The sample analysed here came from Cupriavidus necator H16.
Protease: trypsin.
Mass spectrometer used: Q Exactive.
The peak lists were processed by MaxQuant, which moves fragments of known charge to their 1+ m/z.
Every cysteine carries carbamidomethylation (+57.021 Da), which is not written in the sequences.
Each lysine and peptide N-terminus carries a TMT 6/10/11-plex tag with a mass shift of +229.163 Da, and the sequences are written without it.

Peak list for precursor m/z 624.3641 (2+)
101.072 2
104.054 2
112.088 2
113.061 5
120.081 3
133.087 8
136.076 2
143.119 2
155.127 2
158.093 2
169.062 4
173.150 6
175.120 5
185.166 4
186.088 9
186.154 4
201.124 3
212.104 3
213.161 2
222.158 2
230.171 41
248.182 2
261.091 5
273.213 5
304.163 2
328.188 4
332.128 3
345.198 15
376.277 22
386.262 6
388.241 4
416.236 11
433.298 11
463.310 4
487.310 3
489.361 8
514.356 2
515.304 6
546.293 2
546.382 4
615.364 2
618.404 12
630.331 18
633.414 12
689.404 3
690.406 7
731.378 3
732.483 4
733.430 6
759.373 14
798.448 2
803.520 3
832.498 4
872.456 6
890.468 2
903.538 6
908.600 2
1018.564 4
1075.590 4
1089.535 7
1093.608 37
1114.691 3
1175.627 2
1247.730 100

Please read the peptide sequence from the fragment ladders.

The precursor's neutral mass is 1246.714 Da, given m/z 624.3641 and charge 2+.

y ladder from the C-terminus, baseline water + proton = 19.018:
y1 376.277: +357.259 = K(+229.16)
y2 489.361: +113.084 = L/I
y3 618.404: +129.043 = E
y4 733.430: +115.026 = D
y5 832.498: +99.068 = V
y6 903.538: +71.040 = A
Remaining mass between the last y ion and MH+: 344.18 = D with the terminal +229.16

With a proton (1.007) as the starting point, the b ladder from the N-terminus reads:
b1 345.198: +344.191 = D with the terminal +229.16
b2 416.236: +71.038 = A
b3 515.304: +99.068 = V
b4 630.331: +115.027 = D
b5 759.373: +129.042 = E
b6 872.456: +113.083 = L/I
Mass difference, last b ion to MH+ minus H2O: 357.25 = K(+229.16)

Answer: the peptide is DAVDEIK, with calculated mass 1246.717 Da. The steps do not tell L from I, so the letters chosen there are not shown by the ladders.

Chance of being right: 99%
Peak assignments: 376.277: y1, 489.361: y2, 618.404: y3, 733.430: y4, 832.498: y5, 903.538: y6, 345.198: b1, 416.236: b2, 515.304: b3, 630.331: b4, 759.373: b5, 872.456: b6, 388.241: a2, 487.310: a3, 731.378: a5, 615.364: precursor-H2O++, 1247.730: precursor, 230.171: whole tag